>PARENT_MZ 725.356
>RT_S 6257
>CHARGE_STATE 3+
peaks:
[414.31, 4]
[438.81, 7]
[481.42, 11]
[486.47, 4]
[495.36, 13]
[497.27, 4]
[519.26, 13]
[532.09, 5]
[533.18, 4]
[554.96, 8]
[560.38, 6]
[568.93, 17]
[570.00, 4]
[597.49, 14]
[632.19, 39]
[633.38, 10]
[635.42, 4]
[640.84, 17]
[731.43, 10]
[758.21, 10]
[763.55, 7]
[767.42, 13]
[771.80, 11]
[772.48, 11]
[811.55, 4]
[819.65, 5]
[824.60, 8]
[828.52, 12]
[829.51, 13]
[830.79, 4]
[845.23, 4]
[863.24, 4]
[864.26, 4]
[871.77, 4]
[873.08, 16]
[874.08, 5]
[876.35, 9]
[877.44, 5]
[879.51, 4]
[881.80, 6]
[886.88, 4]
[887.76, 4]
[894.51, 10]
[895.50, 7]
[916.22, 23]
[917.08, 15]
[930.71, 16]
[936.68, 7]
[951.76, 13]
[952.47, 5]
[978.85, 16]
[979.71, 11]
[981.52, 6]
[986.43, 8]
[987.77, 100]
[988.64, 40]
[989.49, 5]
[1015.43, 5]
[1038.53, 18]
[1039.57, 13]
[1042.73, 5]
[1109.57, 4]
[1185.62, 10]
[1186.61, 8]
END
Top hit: TVNDGHDHLFGSYVLSEVGK (0.99)
Explained intensity: 54%
Cleavages seen: 12 of 19
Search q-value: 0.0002
Order not shown by the fragments: T1-V2, G5-H8, S16-E17, V18-K20
Annotated peaks: 414.31 (y4-H2O) | 495.36 (b9^2) | 519.26 (y5) | 568.93 (b10^2) | 597.49 (b11^2) | 632.19 (y6) | 633.38 (y6 M+1) | 640.84 (b12^2 or y12-H2O^2) | 731.43 (y7) | 771.80 (b14^2) | 828.52 (b15^2) | 873.08 (y16^2) | 876.35 (b8) | 894.51 (y8) | 895.50 (y8 M+1) | 930.71 (y17^2) | 936.68 (b17^2) | 981.52 (y9) | 987.77 (y18^2) | 1038.53 (y10) | 1039.57 (y10 M+1) | 1185.62 (y11) | 1186.61 (y11 M+1)

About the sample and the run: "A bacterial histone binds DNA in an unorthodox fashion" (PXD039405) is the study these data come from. Recorded for this sample: organism: Bdellovibrio bacteriovorus; material: cells; extract: sucrose gradient top fraction (soluble cytosolic proteins); method: LTQ Orbitrap Velos, CID, 120 min stepped gradient. Cleaved with trypsin. MS2 fragmentation method: CID. Fragment m/z values are accurate only to about 0.5.